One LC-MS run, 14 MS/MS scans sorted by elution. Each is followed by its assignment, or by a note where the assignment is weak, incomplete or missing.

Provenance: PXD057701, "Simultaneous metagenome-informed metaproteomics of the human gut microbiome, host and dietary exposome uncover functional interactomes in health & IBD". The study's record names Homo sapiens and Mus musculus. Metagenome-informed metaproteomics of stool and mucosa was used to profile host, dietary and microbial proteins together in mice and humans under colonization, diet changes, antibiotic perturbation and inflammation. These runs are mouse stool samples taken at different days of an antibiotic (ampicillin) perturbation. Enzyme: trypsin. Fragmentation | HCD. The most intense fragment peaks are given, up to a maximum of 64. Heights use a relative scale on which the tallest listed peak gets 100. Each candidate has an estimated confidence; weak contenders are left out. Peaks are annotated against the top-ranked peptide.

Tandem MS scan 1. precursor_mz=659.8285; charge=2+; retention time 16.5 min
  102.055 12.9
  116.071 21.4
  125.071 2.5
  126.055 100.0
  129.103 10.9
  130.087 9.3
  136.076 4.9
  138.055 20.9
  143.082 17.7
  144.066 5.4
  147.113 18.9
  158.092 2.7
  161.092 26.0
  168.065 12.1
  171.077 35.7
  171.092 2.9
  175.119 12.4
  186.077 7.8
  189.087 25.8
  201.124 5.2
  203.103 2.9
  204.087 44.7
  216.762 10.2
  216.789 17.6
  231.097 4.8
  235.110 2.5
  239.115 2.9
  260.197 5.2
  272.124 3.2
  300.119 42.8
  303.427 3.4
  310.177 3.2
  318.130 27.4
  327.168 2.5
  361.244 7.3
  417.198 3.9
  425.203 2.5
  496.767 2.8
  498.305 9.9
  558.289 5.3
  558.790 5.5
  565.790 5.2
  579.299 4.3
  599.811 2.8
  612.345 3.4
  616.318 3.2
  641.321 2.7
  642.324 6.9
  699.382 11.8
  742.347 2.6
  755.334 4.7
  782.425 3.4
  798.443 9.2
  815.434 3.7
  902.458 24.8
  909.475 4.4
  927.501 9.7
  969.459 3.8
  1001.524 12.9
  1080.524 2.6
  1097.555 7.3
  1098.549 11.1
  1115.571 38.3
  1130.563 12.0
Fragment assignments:
147.113,y1
260.197,y2
361.244,y3
498.305,y4
815.434,y5
902.458,y6
1001.524,y7
1130.563,y8
565.790,y8 2+
616.318,y9 2+
189.087,b2
318.130,b3
417.198,b4
129.103,y1-H2O
130.087,y1-NH3
171.077,b2-H2O
300.119,b3-H2O
161.092,a2
102.055,imm(E)
Proposed peptide: STEVSN(hexnac)HTLK
Confidence: 55%
Not ruled out: STEVS(hexnac)NHTLK, 30%
These differ only in where the modification sits.

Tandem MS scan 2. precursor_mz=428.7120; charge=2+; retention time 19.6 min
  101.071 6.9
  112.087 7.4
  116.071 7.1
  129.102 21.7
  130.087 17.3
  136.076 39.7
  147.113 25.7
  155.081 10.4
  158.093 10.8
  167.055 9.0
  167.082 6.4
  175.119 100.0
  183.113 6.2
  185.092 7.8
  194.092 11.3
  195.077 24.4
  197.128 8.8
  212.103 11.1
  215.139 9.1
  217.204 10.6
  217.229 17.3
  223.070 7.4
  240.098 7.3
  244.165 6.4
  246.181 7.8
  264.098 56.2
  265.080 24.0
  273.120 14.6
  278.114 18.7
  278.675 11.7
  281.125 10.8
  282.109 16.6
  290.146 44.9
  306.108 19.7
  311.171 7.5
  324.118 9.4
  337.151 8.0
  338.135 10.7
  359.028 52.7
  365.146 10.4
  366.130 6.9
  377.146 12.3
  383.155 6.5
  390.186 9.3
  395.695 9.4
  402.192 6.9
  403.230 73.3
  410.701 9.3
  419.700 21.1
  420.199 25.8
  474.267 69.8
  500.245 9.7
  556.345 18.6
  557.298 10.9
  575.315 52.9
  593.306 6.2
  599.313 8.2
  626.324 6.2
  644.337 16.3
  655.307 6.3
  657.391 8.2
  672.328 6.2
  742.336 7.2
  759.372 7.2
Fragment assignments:
175.119,y1
290.146,y2
403.230,y3
474.267,y4
575.315,y5
195.077,b2
282.109,b3
383.155,b4
158.093,y1-NH3
273.120,y2-NH3
557.298,y5-H2O
644.337,y6-H2O
264.098,b3-H2O
265.080,b3-NH3
365.146,b4-H2O
366.130,b4-NH3
167.082,a2
420.199,p-NH3 2+
185.092,internal PS
112.087,imm(R-NH3)
Proposed peptide: N(-nh3)PSTALDR
Confidence: 75%

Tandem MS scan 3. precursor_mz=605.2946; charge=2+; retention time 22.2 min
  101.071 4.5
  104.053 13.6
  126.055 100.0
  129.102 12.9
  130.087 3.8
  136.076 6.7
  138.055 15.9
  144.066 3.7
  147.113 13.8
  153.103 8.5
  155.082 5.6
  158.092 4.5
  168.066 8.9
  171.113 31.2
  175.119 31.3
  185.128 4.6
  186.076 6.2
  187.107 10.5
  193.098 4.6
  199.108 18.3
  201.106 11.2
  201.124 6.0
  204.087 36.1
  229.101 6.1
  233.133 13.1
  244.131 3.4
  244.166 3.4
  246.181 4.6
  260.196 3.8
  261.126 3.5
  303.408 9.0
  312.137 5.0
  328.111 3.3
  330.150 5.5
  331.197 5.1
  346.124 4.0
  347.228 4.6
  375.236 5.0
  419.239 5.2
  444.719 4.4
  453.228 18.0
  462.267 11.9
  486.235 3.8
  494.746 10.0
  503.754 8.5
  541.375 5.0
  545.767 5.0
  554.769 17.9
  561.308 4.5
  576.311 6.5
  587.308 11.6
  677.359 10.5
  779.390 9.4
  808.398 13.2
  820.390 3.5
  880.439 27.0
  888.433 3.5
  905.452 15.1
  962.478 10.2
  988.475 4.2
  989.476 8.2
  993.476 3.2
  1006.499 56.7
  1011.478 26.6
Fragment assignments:
175.119,y1
375.236,y3
462.267,y4
779.390,y5
880.439,y6
1011.478,y7
554.769,y8 2+
199.108,b2
330.150,b3
158.092,y1-NH3
993.476,y7-H2O
545.767,y8-H2O 2+
312.137,b3-H2O
171.113,a2
104.053,imm(M)
Proposed peptide: TPMTN(hexnac)SSIR
Confidence: 75%
Not ruled out: TPMT(hexnac)NSSIR, 15%
These differ only in where the modification sits.

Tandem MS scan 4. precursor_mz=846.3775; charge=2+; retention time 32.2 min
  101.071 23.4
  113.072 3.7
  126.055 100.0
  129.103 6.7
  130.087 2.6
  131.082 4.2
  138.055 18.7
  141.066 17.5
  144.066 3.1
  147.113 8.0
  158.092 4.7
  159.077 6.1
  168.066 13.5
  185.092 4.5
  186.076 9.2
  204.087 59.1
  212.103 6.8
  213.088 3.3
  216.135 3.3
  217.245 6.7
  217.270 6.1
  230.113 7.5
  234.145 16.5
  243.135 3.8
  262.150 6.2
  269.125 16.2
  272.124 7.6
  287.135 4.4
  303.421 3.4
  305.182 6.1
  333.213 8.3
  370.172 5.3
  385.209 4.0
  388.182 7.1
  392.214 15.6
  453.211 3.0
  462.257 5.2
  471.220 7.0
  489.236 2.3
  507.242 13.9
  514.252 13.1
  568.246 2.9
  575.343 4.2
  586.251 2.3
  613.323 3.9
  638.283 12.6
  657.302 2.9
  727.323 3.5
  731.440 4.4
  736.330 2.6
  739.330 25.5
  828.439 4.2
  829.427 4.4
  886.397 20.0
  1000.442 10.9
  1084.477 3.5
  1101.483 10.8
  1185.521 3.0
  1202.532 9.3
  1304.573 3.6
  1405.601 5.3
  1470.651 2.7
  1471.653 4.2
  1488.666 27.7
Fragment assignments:
147.113,y1
234.145,y2
305.182,y3
392.214,y4
507.242,y5
638.283,y6
739.330,y7
370.172,y7 2+
886.397,y8
1304.573,y10
159.077,b2
287.135,b3
388.182,b4
489.236,b5
1185.521,b9
129.103,y1-H2O
130.087,y1-NH3
216.135,y2-H2O
141.066,b2-H2O
269.125,b3-H2O
471.220,b5-H2O
131.082,a2
101.071,imm(Q)
Proposed peptide: GTQTTN(hexnac)FTMDSASK
Confidence: 60%
Not ruled out: GTQTT(hexnac)NFTMDSASK, 25%; GTQT(hexnac)TNFTMDSASK, 5%
These differ only in where the modification sits.

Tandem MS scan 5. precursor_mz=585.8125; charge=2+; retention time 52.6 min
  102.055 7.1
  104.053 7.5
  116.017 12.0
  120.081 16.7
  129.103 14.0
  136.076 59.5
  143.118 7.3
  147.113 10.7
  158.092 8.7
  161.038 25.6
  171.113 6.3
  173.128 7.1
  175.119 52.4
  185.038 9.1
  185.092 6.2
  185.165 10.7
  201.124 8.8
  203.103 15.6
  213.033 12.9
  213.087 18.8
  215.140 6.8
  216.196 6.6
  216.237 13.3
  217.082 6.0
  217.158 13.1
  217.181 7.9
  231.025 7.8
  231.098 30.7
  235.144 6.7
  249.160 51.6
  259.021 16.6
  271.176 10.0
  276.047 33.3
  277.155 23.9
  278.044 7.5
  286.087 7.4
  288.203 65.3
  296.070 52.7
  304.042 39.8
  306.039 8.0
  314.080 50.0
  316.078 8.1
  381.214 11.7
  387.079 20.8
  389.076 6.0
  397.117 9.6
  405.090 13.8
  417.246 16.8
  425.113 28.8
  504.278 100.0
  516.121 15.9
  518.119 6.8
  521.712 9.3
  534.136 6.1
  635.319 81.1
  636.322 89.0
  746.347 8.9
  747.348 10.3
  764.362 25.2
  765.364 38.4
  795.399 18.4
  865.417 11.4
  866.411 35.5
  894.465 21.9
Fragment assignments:
147.113,y1
381.214,y3
795.399,y8
894.465,y9
277.155,b2
129.103,y1-H2O
249.160,a2
120.081,imm(F)
136.076,imm(Y)
Proposed peptide: LYVGNSGVSFK
Confidence: 60%

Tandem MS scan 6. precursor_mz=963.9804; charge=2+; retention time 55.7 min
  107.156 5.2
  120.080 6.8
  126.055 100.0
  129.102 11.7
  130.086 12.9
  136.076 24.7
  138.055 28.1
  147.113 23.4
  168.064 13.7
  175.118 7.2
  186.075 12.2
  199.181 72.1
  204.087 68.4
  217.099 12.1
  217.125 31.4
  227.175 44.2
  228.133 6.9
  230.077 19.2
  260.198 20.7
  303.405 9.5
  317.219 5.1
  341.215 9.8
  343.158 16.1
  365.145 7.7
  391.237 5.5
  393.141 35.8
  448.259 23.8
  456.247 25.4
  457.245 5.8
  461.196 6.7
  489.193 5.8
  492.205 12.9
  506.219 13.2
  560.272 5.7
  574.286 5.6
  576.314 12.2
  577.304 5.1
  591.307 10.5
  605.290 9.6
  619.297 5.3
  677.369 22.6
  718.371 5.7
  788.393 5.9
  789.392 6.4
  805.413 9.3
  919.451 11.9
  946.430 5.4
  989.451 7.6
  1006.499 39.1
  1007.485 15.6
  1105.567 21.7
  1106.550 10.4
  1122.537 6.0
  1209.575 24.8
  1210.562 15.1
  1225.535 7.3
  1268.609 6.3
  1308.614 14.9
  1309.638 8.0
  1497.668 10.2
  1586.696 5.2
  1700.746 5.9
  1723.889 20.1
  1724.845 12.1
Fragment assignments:
147.113,y1
260.198,y2
391.237,y3
448.259,y4
576.314,y5
677.369,y6
1209.575,y9
605.290,y9 2+
1700.746,y13
227.175,b2
341.215,b3
456.247,b4
619.297,b5
718.371,b6
805.413,b7
1122.537,b8
129.102,y1-H2O
130.086,y1-NH3
788.393,b7-NH3
199.181,a2
343.158,internal IND
393.141,internal NDY
492.205,internal NDYV
136.076,imm(Y)
Proposed peptide: LINDYVSN(hexnac)QTQGMIK
Confidence: 55%
Not ruled out: LINDYVS(hexnac)NQTQGMIK, 10%; LIN(hexnac)DYVSNQTQGMIK, 10%
These differ only in where the modification sits.

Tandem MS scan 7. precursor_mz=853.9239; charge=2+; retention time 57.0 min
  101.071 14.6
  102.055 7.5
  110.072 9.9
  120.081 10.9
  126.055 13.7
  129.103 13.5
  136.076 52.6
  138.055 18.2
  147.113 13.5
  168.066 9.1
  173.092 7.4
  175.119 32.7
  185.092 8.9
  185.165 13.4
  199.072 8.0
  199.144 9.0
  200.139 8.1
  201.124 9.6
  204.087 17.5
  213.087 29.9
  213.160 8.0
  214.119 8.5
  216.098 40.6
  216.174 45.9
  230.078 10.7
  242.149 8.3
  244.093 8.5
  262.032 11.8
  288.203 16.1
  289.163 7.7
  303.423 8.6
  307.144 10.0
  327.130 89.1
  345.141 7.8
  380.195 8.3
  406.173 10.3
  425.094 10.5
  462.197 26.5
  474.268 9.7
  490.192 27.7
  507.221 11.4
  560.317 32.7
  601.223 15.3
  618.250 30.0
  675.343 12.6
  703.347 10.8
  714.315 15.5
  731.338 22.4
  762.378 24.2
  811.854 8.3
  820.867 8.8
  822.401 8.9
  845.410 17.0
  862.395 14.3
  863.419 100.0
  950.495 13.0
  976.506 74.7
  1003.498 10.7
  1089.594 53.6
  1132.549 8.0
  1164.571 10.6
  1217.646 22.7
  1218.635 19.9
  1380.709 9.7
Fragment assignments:
175.119,y1
288.203,y2
560.317,y5
675.343,y6
762.378,y7
863.419,y8
976.506,y9
1089.594,y10
1217.646,y11
1380.709,y12
213.087,b2
327.130,b3
490.192,b4
618.250,b5
731.338,b6
601.223,b5-NH3
714.315,b6-NH3
185.092,a2
462.197,a4
845.410,p-NH3 2+
230.078,internal DN
242.149,internal QL
406.173,internal NYQ
101.071,imm(Q)
136.076,imm(Y)
Proposed peptide: PDNYQLITSDASNIR
Confidence: 99%
Precursor mass error: +3.6 ppm
Matched intensity: 61%
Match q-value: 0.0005
Residues the ladder does not order: P1-D2, A11-N13

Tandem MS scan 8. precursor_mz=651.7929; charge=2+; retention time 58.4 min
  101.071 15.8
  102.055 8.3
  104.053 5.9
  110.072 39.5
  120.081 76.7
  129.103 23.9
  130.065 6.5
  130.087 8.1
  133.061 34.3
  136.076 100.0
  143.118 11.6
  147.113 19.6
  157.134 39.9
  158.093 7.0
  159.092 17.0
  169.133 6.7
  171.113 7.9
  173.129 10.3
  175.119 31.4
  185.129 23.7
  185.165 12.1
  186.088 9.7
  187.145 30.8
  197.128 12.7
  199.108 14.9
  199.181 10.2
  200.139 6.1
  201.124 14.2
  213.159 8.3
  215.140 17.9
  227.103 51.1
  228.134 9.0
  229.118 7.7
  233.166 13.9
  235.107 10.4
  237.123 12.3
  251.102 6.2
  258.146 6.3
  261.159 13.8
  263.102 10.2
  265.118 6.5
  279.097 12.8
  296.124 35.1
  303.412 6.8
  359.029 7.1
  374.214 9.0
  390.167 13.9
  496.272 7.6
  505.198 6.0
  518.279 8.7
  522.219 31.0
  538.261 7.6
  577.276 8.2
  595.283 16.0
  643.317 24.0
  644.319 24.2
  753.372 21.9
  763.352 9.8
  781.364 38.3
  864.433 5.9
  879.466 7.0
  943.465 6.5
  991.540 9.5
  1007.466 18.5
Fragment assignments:
133.061,y1
296.124,y2
522.219,y4
538.261,b5
595.283,b6
781.364,b7
1007.466,b9
279.097,y2-NH3
505.198,y4-NH3
577.276,b6-H2O
763.352,b7-H2O
753.372,a7
390.167,internal PEY
102.055,imm(E)
110.072,imm(H)
136.076,imm(Y)
159.092,imm(W)
Proposed peptide: HGETLGWPEYN
Confidence: 99%
Precursor mass error: +2.7 ppm
Matched intensity: 38%
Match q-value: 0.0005
Residues the ladder does not order: H1-L5, P8-E9

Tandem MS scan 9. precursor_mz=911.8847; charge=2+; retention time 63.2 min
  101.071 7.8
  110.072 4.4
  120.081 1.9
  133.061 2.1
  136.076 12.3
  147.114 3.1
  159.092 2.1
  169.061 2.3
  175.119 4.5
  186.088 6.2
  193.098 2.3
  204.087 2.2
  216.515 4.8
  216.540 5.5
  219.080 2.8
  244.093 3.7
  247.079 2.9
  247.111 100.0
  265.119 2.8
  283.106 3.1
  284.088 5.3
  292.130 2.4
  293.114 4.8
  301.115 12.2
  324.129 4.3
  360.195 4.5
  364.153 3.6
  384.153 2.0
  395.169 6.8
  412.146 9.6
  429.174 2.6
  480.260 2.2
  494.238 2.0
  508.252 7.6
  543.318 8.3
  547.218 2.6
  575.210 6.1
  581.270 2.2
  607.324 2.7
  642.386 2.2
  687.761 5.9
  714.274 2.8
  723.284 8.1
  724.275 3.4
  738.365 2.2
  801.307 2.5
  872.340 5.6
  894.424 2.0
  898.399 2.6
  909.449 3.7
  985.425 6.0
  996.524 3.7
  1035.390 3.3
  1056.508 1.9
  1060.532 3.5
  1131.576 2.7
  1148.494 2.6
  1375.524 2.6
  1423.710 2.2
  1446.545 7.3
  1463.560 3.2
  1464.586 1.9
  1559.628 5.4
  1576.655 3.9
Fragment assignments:
247.111,y2
360.195,y3
186.088,b2
301.115,b3
429.174,b4
1463.560,b13
1576.655,b14
169.061,b2-NH3
283.106,b3-H2O
284.088,b3-NH3
412.146,b4-NH3
575.210,b5-NH3
687.761,b12-H2O 2+
1446.545,b13-NH3
723.284,b13-H2O 2+
1559.628,b14-NH3
101.071,a1
244.093,internal DQ
292.130,internal QY
324.129,internal GHE
395.169,internal GHEA
110.072,imm(H)
136.076,imm(Y)
Proposed peptide: QGDQYSC(cam)MVGHEALPM
Confidence: 85%
Precursor mass error: +3.5 ppm
Matched intensity: 63%
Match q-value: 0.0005
Residues the ladder does not order: Q1-G2, Y5-A13, P15-M16

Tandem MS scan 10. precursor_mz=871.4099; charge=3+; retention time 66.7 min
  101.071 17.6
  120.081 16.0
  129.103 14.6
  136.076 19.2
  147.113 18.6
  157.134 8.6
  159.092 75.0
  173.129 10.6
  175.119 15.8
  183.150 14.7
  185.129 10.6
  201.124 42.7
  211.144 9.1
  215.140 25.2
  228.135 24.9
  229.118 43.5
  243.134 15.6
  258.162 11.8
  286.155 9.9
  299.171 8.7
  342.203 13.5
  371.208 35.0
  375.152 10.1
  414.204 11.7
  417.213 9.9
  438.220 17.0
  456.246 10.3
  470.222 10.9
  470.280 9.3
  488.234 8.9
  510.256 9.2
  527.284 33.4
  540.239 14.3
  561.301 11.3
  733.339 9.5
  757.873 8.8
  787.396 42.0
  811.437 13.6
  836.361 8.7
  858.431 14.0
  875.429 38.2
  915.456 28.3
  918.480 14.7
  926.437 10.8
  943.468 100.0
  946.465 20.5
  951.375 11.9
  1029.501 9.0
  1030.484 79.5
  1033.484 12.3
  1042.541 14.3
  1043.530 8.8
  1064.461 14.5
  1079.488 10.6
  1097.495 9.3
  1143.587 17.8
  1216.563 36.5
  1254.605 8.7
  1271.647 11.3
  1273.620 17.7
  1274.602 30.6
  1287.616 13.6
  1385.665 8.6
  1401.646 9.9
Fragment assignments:
147.113,y1
836.361,y7
951.375,y8
1064.461,y9
1274.602,y11
1097.495,b10
129.103,y1-H2O
1079.488,b10-H2O
540.239,b10-H2O 2+
101.071,a1
Proposed peptide: QDLHVSDSQSLQPLLDC(cam)GDN(deam)EIK
Confidence: 75%

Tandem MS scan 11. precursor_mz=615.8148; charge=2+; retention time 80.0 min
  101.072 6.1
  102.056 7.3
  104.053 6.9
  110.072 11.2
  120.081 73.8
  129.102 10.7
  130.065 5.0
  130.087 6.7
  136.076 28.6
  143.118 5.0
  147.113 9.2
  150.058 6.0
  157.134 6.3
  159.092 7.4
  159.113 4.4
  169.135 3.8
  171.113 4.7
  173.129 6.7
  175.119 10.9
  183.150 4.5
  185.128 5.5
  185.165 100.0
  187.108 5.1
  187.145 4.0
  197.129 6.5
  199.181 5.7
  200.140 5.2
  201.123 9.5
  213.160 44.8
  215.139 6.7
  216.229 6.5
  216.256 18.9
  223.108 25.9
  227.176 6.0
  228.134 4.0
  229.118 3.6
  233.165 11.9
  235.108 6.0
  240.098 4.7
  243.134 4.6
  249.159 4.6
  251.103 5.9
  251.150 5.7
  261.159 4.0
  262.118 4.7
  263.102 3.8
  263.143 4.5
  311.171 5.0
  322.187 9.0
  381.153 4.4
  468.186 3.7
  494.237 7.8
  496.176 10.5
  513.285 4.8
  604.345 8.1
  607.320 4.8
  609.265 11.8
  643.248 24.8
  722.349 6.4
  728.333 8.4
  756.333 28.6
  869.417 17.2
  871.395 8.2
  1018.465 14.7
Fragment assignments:
150.058,y1
263.143,y2
513.285,y4
871.395,y8
1018.465,y9
213.160,b2
185.165,a2
322.187,internal AHI
381.153,internal GDAH
104.053,imm(M)
110.072,imm(H)
120.081,imm(F)
Proposed peptide: VLFDGDAHILM
Confidence: 70%

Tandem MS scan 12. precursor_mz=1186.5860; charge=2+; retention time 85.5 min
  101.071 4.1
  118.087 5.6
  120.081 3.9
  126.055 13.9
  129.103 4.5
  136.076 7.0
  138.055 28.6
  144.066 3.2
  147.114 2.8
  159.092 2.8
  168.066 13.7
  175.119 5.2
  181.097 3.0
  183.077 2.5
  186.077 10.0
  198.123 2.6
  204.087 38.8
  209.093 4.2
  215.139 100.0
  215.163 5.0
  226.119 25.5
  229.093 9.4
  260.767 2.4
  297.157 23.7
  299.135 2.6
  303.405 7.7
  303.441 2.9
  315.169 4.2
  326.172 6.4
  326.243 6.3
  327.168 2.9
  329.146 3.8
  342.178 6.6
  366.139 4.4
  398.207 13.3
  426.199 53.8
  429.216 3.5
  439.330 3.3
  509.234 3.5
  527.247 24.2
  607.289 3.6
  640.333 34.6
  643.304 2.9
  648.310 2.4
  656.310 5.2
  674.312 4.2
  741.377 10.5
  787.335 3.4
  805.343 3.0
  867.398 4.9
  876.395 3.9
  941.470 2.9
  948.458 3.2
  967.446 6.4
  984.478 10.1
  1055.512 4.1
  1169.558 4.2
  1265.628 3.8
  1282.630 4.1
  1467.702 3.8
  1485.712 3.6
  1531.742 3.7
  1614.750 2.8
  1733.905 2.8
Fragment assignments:
118.087,y1
215.139,y2
640.333,y6
741.377,y7
229.093,b2
342.178,b3
429.216,b4
984.478,b10
1055.512,b11
1282.630,b13
326.172,y3-H2O
967.446,b10-NH3
1265.628,b13-NH3
1467.702,b15-NH3
1614.750,b16-NH3
297.157,internal PQA
299.135,internal PSN
315.169,internal NLS
327.168,internal TPQ
329.146,internal QAE
398.207,internal TPQA
426.199,internal PQAE
101.071,imm(Q)
120.081,imm(F)
Proposed peptide: NNLSSGPSNIAQVAMFTPQAEPV
Confidence: 90%
Precursor mass error: +4.1 ppm
Matched intensity: 53%
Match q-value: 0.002
Residues the ladder does not order: S5-I10, Q12-V13, A14-F16, P18-E21

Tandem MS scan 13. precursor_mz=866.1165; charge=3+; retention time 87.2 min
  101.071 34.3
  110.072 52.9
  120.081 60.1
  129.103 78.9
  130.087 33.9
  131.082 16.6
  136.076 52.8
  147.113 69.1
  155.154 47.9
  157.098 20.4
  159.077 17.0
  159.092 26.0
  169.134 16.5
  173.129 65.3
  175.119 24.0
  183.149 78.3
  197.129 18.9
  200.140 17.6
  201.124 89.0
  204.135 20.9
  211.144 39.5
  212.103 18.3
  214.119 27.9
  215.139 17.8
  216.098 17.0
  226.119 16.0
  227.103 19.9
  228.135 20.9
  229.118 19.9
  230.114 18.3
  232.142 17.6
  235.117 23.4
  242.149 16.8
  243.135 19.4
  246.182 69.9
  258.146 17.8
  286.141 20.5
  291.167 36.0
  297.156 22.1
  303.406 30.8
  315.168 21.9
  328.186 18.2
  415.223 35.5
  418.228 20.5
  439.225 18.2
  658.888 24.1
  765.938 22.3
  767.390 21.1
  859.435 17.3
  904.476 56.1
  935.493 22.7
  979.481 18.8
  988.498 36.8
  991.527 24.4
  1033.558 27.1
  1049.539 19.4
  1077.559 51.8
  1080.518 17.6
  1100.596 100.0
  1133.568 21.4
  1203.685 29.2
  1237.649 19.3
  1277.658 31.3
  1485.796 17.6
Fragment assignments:
147.113,y1
204.135,y2
291.167,y3
1100.596,y11
1237.649,y12
991.527,y18 2+
1077.559,y20 2+
157.098,b2
214.119,b3
315.168,b4
130.087,y1-NH3
297.156,b4-H2O
129.103,a2
216.098,internal GGT
286.141,internal GDL
101.071,imm(Q)
110.072,imm(H)
120.081,imm(F)
Proposed peptide: VGGTQGDLEEIFLHPGESVIQVSGK
Confidence: 90%
Precursor mass error: +3.7 ppm
Matched intensity: 35%
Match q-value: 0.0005
Residues the ladder does not order: V1-G2, G6-D7, L8-L13, P15-V22

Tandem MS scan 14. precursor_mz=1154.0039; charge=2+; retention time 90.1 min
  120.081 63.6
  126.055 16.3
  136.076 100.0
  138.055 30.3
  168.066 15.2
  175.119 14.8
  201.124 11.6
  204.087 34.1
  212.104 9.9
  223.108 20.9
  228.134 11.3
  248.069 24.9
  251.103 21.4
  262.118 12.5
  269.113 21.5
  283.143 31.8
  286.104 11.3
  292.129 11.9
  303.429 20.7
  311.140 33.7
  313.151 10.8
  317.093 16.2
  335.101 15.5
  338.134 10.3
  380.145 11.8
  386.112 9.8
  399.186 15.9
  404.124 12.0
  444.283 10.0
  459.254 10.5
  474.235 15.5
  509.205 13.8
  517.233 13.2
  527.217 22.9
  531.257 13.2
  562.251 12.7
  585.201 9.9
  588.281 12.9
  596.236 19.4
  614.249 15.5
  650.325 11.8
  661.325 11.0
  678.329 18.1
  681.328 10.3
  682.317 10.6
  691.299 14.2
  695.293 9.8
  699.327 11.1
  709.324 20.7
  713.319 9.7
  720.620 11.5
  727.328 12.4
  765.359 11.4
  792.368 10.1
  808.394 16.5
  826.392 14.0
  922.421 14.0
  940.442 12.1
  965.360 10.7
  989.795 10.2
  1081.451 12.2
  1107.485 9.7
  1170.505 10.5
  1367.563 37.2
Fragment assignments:
269.113,y2
965.360,y9
1367.563,y13
311.140,b2
527.217,b4
614.249,b5
727.328,b6
826.392,b7
940.442,b8
251.103,y2-H2O
338.134,y3-H2O
585.201,y5-H2O
509.205,b4-H2O
596.236,b5-H2O
709.324,b6-H2O
808.394,b7-H2O
922.421,b8-H2O
283.143,a2
201.124,internal SI
212.104,internal NP
248.069,internal SC(cam)
292.129,internal GFS
313.151,internal NPT
317.093,internal SC(cam)S-H2O
335.101,internal SC(cam)S
380.145,internal YTD
474.235,internal PTGFA
531.257,internal PTGFAG
120.081,imm(F)
136.076,imm(Y)
Proposed peptide: FYTDSIVNPTGFAGFSC(cam)SSYS
Confidence: 90%
Precursor mass error: +4.1 ppm
Matched intensity: 58%
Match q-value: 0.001
Residues the ladder does not order: F1-Y2, T3-D4, P9-F12, A13-S19, Y20-S21